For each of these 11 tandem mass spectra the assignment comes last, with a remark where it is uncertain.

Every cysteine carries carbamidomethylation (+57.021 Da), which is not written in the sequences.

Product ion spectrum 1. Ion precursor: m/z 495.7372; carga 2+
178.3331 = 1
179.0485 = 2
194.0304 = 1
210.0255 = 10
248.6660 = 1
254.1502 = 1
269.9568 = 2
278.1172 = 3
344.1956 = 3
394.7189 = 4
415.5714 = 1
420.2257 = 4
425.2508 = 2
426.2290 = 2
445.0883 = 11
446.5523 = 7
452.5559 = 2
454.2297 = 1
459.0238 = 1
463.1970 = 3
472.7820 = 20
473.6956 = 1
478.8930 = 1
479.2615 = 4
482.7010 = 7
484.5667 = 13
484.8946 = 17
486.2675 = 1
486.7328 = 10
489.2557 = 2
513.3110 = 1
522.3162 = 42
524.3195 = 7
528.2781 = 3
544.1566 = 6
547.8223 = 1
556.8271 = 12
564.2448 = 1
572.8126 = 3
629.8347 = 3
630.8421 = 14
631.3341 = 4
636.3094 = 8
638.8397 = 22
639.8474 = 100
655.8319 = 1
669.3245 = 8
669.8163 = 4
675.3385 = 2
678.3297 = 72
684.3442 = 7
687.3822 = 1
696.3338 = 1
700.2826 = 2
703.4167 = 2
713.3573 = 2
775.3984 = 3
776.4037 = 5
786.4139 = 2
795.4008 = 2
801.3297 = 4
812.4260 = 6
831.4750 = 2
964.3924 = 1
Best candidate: VVNNTGQVC [weak, 55%]
Neutral mass: 989.460 Da
Marked peaks: {"y1": 179.0485, "y2": 278.1172, "y4": 463.1970, "y5": 564.2448, "b5": 528.2781, "b7": 713.3573, "b8": 812.4260, "b7-NH3": 696.3338, "b8-NH3": 795.4008, "p-H2O^2+": 486.7328}

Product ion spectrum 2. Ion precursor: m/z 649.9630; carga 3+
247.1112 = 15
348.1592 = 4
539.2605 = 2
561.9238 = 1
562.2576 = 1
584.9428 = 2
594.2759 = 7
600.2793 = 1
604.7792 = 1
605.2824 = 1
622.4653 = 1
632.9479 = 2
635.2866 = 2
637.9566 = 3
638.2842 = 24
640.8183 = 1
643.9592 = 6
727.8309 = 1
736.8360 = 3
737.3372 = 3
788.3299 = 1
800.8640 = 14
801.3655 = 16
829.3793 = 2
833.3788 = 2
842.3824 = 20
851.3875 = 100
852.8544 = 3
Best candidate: LLEHFHEGNMTYQTPM [strong, 90%]
Modifications: none
Backbone bonds with an ion: 5 of 15
Neutral mass: 1946.867 Da
Marked peaks: {"y2": 247.1112, "y3": 348.1592, "b9^2+": 539.2605, "b10^2+": 604.7792, "b12^2+": 736.8360, "b13^2+": 800.8640, "b14^2+": 851.3875, "b12-H2O^2+": 727.8309, "b14-H2O^2+": 842.3824, "p-H2O^3+": 643.9592, "b10^2+ isotope": 605.2824, "b12^2+ isotope": 737.3372, "b13^2+ isotope": 801.3655}

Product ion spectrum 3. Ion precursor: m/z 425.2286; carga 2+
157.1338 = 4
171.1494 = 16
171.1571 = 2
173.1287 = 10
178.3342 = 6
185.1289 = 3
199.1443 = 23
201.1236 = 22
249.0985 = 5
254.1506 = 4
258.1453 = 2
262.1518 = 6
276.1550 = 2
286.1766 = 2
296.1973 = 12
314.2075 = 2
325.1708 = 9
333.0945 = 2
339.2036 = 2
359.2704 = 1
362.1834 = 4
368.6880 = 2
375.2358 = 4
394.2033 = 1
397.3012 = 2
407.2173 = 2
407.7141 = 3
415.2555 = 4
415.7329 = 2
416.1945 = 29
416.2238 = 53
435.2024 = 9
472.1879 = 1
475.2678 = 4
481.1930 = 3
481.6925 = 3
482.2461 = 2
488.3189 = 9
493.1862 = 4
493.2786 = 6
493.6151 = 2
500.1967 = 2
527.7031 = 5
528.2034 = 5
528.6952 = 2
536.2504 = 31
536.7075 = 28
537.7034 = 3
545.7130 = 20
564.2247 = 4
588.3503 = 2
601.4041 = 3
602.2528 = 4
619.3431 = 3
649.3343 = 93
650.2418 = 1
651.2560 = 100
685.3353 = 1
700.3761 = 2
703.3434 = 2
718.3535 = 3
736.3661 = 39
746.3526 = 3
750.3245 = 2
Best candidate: ISLTCQK [strong, 95%]
Modifications: only the fixed ones
Backbone bonds with an ion: 5 of 6
Neutral mass: 848.443 Da
Marked peaks: {"y3": 435.2024, "y4": 536.2504, "y5": 649.3343, "y5^2+": 325.1708, "y6": 736.3661, "y6^2+": 368.6880, "b2": 201.1236, "b3": 314.2075, "b4": 415.2555, "b6": 703.3434, "y2-NH3": 258.1453, "y6-H2O": 718.3535, "b3-H2O": 296.1973, "b6-H2O": 685.3353, "a2": 173.1287, "p-H2O^2+": 416.2238}

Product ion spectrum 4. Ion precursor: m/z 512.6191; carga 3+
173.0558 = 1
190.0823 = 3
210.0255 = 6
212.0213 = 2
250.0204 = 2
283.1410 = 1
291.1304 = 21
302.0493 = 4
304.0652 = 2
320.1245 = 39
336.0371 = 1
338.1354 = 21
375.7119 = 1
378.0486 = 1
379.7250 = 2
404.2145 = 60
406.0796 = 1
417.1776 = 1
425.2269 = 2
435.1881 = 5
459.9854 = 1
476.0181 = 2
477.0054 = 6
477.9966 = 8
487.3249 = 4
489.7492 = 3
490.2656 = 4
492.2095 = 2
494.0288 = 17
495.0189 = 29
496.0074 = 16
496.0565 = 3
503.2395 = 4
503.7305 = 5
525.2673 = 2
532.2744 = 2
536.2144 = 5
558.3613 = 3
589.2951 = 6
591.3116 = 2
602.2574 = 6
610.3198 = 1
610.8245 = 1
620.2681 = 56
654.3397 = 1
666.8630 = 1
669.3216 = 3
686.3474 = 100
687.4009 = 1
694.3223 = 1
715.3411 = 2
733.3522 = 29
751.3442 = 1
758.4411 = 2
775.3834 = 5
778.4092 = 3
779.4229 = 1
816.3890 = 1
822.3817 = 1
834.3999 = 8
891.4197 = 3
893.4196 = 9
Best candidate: LVEHEAVAEAGIIGK [moderate, 75%]
Neutral mass: 1534.835 Da
Marked peaks: {"y5": 487.3249, "y6": 558.3613, "y7": 687.4009, "y8": 758.4411, "y8^2+": 379.7250, "b7": 778.4092, "b8^2+": 425.2269, "b9^2+": 489.7492, "b10^2+": 525.2673, "b12^2+": 610.3198, "b13^2+": 666.8630, "b12^2+ isotope": 610.8245}

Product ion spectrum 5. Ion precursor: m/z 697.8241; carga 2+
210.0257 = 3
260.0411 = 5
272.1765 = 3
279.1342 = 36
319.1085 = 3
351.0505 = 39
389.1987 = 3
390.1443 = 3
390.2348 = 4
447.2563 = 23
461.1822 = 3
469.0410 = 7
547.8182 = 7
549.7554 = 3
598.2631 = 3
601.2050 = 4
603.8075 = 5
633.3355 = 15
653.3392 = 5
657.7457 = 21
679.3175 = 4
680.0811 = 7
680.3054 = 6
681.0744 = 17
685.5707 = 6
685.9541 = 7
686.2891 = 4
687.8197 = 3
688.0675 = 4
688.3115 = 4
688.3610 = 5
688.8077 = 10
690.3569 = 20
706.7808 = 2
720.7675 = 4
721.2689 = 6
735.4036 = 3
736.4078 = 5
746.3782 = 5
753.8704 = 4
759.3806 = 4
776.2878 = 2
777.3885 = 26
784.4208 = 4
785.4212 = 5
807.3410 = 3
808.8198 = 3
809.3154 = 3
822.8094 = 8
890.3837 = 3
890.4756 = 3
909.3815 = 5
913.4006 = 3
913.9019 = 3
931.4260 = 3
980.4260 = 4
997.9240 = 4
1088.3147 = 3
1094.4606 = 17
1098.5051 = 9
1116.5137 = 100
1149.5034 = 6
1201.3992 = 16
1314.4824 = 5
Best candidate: WINAYECYFK isolated at M+1 [very weak, 35%]
Neutral mass: 1393.634 Da (M+1 peak)
Marked peaks: {"y6": 909.3815, "y7": 980.4260, "y8": 1094.4606, "a2": 272.1765, "p-H2O^2+": 688.3115, "p-NH3^2+": 688.8077}

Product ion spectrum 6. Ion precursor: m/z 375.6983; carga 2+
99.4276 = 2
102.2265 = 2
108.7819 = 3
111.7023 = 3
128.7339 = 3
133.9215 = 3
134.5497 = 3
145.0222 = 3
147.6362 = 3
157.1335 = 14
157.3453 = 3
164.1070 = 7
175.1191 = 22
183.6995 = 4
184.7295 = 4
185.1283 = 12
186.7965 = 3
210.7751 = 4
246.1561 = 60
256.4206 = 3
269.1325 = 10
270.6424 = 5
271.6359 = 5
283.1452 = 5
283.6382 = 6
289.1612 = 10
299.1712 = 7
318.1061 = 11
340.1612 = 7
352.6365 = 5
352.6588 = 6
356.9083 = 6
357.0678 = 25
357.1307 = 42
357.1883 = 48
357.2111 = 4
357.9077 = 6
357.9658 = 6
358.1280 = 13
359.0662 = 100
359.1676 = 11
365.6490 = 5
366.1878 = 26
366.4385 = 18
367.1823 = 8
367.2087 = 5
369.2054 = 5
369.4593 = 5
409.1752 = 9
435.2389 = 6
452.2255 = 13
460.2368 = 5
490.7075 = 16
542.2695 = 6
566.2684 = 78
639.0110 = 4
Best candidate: AINYGGR [moderate, 80%]
Neutral mass: 749.382 Da
Marked peaks: {"y1": 175.1191, "y3": 289.1612, "y4": 452.2255, "y5": 566.2684, "y5^2+": 283.6382, "b2": 185.1283, "b3": 299.1712, "a2": 157.1335, "p-NH3^2+": 367.1823}

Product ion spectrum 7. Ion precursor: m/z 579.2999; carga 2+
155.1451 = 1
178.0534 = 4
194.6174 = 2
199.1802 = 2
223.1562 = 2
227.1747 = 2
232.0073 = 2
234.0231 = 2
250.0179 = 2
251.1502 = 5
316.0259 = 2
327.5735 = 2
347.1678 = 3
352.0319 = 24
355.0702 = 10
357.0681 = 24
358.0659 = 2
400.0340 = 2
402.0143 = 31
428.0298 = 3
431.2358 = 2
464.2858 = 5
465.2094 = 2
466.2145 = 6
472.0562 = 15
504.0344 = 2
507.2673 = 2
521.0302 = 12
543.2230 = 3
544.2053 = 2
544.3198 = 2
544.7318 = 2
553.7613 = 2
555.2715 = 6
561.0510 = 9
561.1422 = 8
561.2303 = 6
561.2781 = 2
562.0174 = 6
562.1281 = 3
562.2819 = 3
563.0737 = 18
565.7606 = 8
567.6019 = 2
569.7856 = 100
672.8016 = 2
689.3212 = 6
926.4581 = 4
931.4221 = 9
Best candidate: LLNQLNDDGR [weak, 40%]
Neutral mass: 1156.585 Da
Marked peaks: {"y3": 347.1678, "y6": 689.3212, "y8": 931.4221, "y8^2+": 466.2145, "b2": 227.1747, "b8": 926.4581, "a2": 199.1802}

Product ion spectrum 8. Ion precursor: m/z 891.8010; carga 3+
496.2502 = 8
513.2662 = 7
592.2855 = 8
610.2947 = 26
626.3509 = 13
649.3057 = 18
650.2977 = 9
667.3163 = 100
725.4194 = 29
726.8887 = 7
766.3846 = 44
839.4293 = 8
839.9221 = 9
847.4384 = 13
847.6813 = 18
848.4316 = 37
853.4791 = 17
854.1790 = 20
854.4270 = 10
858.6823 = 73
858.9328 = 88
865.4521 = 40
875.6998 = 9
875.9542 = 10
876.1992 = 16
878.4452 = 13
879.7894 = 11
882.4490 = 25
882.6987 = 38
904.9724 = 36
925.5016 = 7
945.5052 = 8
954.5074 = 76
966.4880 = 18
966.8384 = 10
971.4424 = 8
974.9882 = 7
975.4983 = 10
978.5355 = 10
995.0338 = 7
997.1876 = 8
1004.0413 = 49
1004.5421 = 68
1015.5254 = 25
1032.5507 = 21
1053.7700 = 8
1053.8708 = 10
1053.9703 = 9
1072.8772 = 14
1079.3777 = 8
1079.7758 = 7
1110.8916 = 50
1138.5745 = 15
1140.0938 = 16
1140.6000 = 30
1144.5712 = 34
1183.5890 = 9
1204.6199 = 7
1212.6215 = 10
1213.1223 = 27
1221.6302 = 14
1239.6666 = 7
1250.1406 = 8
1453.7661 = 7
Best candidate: GPSASLLVQN(+0.98)GTLNVGDAIVVGNTYGR [moderate, 75%]; alternatively GPSASLLVQNGTLN(+0.98)VGDAIVVGNTYGR [very weak, 5%]
The fragments leave the site open.
Neutral mass: 2672.381 Da
Marked peaks under the best match: {"y4": 496.2502, "y5": 610.2947, "y6": 667.3163, "y7": 766.3846, "y8": 865.4521, "y9": 978.5355, "y12": 1221.6302, "y19^2+": 974.9882, "b6": 513.2662, "b7": 626.3509, "b8": 725.4194, "b9": 853.4791, "b13": 1239.6666, "y5-H2O": 592.2855, "y6-H2O": 649.3057, "y8-H2O": 847.4384, "y8-NH3": 848.4316, "y10-NH3": 1032.5507, "y20-H2O^2+": 1015.5254, "y19^2+ isotope": 975.4983}

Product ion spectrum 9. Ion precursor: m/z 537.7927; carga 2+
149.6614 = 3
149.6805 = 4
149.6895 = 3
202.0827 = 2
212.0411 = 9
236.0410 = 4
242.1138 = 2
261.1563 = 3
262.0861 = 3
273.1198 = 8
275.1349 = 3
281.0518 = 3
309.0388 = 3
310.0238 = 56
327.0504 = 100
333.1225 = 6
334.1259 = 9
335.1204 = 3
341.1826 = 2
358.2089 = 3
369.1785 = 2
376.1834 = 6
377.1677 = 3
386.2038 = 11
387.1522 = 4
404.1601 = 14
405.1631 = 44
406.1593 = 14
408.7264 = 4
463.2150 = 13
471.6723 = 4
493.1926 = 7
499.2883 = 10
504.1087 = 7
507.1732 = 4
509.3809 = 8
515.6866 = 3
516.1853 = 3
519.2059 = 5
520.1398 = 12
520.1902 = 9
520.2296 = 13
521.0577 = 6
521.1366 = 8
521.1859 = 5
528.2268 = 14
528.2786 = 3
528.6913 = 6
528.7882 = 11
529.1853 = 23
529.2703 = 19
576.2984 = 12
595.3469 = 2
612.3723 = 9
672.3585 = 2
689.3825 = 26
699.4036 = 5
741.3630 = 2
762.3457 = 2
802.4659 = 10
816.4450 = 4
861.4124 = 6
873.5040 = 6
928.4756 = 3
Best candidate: SNAIILSN(+0.98)NK [moderate, 80%]; alternatively SNAIILSNN(+0.98)K [very weak, 20%]
The fragments leave the site open.
Neutral mass: 1073.571 Da
Marked peaks under the best match: {"y2": 261.1563, "y3": 376.1834, "y4": 463.2150, "y5": 576.2984, "y6": 689.3825, "y7": 802.4659, "y8": 873.5040, "b2": 202.0827, "b3": 273.1198, "b4": 386.2038, "b5": 499.2883, "b6": 612.3723, "b7": 699.4036, "b9": 928.4756, "y6-NH3": 672.3585, "b4-NH3": 369.1785, "b6-NH3": 595.3469, "a4": 358.2089, "p-H2O^2+": 528.7882}

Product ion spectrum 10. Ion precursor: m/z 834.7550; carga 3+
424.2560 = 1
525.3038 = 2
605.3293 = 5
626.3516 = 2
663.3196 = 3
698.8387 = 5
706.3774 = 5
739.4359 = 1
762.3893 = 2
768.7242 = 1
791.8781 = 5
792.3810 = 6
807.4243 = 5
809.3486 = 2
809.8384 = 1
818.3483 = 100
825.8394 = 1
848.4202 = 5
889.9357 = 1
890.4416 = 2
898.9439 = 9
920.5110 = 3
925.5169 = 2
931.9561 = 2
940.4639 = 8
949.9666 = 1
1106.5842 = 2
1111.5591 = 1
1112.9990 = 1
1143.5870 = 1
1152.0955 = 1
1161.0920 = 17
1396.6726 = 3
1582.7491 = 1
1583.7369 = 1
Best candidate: IIDELNNQQADAAWITTPLNVY [strong, 90%]
Modifications: none
Backbone bonds with an ion: 5 of 21
Neutral mass: 2501.243 Da
Marked peaks: {"y5": 605.3293, "y6": 706.3774, "y7": 807.4243, "y8": 920.5110, "y9": 1106.5842, "b13": 1396.6726, "b14": 1582.7491}

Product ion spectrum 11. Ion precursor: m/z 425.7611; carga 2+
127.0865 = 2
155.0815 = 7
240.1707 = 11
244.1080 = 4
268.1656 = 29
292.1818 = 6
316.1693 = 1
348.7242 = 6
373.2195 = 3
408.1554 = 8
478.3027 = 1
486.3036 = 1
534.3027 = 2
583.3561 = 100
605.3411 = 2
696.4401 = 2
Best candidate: PGLISHVK [moderate, 65%]
Neutral mass: 849.508 Da
Marked peaks: {"y5": 583.3561, "y5^2+": 292.1818, "y6": 696.4401, "y6^2+": 348.7242, "b2": 155.0815, "b3": 268.1656, "b6": 605.3411, "a2": 127.0865, "a3": 240.1707}

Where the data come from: The sample is from Staphylococcus aureus. Live cells labelled with biotinylated probes (2 µM) or DMSO, lysed in RIPA, streptavidin enrichment, on-bead trypsin digestion, C18 cleanup; nanoLC C18 60 min gradient, Orbitrap Exploris 480 DDA Top20; Proteome Discoverer 2.5. Experimental condition: strain: USA300 JE2; material: cells; medium: tryptic soy agar with 100 mM MgCl2; time: 24 h growth; extract: streptavidin enrichment of probe-labelled proteins. Proteins were subjected to digestion with trypsin. Fragmented using CID.